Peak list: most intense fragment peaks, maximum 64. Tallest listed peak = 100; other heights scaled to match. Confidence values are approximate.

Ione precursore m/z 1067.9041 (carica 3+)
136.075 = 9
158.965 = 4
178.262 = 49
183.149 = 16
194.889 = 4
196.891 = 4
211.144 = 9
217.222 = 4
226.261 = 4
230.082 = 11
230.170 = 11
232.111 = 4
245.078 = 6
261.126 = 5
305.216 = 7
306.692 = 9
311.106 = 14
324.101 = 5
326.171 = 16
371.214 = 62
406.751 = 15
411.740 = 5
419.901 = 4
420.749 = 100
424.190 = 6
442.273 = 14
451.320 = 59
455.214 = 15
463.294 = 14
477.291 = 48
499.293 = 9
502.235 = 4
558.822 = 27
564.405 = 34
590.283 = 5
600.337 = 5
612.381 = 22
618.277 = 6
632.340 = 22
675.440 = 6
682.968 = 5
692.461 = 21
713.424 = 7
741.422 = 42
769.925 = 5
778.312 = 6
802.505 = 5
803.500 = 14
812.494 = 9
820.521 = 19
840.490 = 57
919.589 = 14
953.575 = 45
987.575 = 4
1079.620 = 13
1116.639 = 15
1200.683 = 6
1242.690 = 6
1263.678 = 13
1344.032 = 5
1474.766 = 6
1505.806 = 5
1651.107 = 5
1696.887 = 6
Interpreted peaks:
imm(Y): 136.075
internal PI-CO: 183.149
internal PI: 211.144
internal DE: 245.078
internal M(ox)I: 261.126
whole tag: 305.216
b3²⁺: 306.692
internal YM(ox): 311.106
internal YC(cam): 324.101
internal PID: 326.171
b4²⁺: 371.214
b5-H2O²⁺: 411.740
b5²⁺: 420.749
internal IYM(ox): 424.190
b1: 442.273
y1: 451.320
internal EPID: 455.214
b6²⁺: 477.291
b2: 499.293
b7²⁺: 558.822
y2: 564.405
b3: 612.381
internal PIDEY: 618.277
b8²⁺: 632.340
y3-NH3: 675.440
y3: 692.461
a4: 713.424
b4: 741.422
internal PIDEYC(cam): 778.312
y4-H2O: 802.505
y4-NH3: 803.500
a5: 812.494
y4: 820.521
b5: 840.490
y5: 919.589
b6: 953.575
y6: 1079.620
b7: 1116.639
y7: 1242.690
b8: 1263.678
b10: 1505.806
y11: 1696.887
Assignment: (tmtpro)-HGLEVIYM(ox)IEPIDEYC(cam)VQQLK(tmtpro) (confidence 0.99)
Elemental formula: C132[13C]14H231N29[15N]4O42S2
Theoretical neutral mass: 3200.6747 Da
Bond coverage: 16 of 20
Precursor neutral mass: 3200.690 Da
Order taken from the database: I9-E10, P11-E14

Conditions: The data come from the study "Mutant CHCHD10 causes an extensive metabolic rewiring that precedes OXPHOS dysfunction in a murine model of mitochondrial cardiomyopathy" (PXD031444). The sample was sourced from Mus musculus. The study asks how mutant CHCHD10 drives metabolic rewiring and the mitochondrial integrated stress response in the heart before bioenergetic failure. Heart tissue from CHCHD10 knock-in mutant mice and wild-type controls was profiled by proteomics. The enzyme used for digestion was trypsin. MS/MS on Orbitrap Fusion Lumos, fragmentation by HCD.